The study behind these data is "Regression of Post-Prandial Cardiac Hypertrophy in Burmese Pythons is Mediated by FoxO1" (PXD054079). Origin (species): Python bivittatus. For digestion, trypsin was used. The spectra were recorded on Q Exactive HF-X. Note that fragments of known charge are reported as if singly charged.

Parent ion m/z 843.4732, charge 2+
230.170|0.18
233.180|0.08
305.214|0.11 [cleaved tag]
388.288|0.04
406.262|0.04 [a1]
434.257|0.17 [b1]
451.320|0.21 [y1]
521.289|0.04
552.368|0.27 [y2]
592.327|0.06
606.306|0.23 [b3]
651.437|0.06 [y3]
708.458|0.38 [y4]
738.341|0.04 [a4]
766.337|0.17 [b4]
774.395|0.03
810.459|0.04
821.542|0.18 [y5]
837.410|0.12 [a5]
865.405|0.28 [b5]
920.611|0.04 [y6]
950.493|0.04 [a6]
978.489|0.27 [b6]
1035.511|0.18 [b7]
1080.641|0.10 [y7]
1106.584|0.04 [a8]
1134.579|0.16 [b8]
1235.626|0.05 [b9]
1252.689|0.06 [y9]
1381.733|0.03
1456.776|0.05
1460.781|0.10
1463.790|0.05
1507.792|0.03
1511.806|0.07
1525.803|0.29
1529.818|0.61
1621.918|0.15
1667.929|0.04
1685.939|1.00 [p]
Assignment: [+304.2071]-EGDC[+57.0215]VIGVTK[+304.2071] [0.99]
Calculated monoisotopic mass: 1684.9315 Da | Precursor mass error: +0.2 ppm | Share of listed intensity explained: 69% | Backbone bonds with an ion: 8 of 9 | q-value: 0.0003 | Protein's organism: Python bivittatus